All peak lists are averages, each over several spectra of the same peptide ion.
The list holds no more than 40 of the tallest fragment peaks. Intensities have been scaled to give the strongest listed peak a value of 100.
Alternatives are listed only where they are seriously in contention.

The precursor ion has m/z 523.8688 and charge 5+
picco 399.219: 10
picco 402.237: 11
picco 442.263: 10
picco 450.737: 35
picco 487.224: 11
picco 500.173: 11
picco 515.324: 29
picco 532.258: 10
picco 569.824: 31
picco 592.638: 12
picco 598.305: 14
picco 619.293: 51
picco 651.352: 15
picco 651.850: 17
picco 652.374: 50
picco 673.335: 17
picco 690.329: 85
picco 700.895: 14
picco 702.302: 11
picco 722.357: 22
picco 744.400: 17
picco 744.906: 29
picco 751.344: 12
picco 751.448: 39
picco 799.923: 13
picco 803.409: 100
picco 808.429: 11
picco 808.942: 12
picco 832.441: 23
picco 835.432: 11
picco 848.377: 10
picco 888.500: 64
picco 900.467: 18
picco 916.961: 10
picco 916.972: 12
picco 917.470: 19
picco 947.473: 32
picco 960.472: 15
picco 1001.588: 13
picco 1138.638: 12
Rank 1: VVIN(+0.98)DGPSGC(+57.02)QSVYHIHVHLLGGR
Confidence: probable
Runners-up: VVINDGPSGC(+57.02)Q(+0.98)SVYHIHVHLLGGR, outside chance
Modified residues: deamidation on N4 and carbamidomethylation on C10; Calculated monoisotopic mass: 2614.3074 Da; Bond coverage: 14 of 23; Protein: 14 kDa zinc-binding protein (ZBP14, P42856); Protein positions: 98-121; Taxon: Zea mays; Order not shown by the fragments: V1-P7, L21-R24
Peak assignments for the first candidate:
402.237  y4+
487.224  int(SVYH)
515.324  y5+
569.824  y10++
592.638  y15+++
651.352  y11++
651.850  y11++ isotope
652.374  y6+
700.895  y12++
744.400  y13++
744.906  y13++ isotope
751.448  y7+
799.923  y14-NH3++
808.429  y14++
808.942  y14++ isotope
888.500  y8+
916.972  y16++
917.470  y16++ isotope
960.472  y17++
1001.588  y9+
1138.638  y10+

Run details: Organism: Zea mays. How were the ions fragmented? By CID.